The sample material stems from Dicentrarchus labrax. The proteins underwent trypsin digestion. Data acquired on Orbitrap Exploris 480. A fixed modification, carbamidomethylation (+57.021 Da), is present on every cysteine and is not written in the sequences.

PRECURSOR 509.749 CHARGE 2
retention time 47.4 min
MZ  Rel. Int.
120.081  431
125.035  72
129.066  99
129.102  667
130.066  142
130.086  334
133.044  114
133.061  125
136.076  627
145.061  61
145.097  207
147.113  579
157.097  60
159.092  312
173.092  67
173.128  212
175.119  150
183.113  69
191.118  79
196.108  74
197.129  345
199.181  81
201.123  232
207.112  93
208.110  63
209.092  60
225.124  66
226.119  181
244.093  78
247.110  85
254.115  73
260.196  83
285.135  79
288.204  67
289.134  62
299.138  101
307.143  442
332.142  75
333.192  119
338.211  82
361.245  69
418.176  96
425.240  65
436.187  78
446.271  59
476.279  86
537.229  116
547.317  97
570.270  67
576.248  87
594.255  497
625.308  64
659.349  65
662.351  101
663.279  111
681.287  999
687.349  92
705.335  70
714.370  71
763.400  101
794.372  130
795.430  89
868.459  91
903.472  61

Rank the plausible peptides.
[-17.0265]-QILSGTECK (secure)

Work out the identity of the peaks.
129.102	y1-H2O
130.086	y1-NH3
133.044	Imm-C(cam)
145.061	int(SG)
147.113	y1
173.128	int(LS-CO)
183.113	int(LS-H2O)
197.129	a2
201.123	int(LS)
207.112	b2-H2O
225.124	b2
289.134	y2-H2O
307.143	y2
332.142	y6-H2O 2+
338.211	b3
418.176	y3-H2O
425.240	b4
436.187	y3
537.229	y4
576.248	y5-H2O
594.255	y5
663.279	y6-H2O
681.287	y6
794.372	y7

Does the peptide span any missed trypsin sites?
Missed cleavages: none.